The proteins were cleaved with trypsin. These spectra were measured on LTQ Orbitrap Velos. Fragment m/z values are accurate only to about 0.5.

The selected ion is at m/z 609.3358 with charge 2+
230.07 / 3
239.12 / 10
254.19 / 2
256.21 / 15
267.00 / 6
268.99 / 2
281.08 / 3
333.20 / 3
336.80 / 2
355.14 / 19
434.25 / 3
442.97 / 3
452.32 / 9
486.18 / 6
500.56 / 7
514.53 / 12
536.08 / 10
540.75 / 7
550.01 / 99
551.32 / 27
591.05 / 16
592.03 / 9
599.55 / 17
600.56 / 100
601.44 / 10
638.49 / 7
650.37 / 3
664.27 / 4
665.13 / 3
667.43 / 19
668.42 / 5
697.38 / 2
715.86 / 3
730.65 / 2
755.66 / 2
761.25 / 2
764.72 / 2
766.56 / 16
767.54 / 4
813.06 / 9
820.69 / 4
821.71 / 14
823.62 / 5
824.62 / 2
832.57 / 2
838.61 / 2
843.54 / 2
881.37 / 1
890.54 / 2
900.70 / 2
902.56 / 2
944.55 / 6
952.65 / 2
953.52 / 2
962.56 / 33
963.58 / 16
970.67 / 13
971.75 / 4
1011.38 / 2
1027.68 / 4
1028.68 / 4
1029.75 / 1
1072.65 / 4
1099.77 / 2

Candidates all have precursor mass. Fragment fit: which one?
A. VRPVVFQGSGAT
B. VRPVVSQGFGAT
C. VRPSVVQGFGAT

B - VRPVVSQGFGAT.

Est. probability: 0.99
Peak assignments:
| m/z | ion |
|---|---|
| 239.12 | b2-NH3 |
| 256.21 | b2 |
| 452.32 | y5 or b4 |
| 514.53 | b10++ |
| 550.01 | b11++ |
| 551.32 | b5 |
| 600.56 | precursor-H2O++ |
| 638.49 | b6 |
| 650.37 | y7-NH3 |
| 667.43 | y7 |
| 668.42 | y7 isotope |
| 766.56 | b7 or y8 |
| 823.62 | b8 |
| 824.62 | b8 isotope |
| 944.55 | y10-H2O |
| 952.65 | b9-H2O |
| 962.56 | y10 |
| 963.58 | y10 isotope |
| 970.67 | b9 |
| 971.75 | b9 isotope |
| 1027.68 | b10 |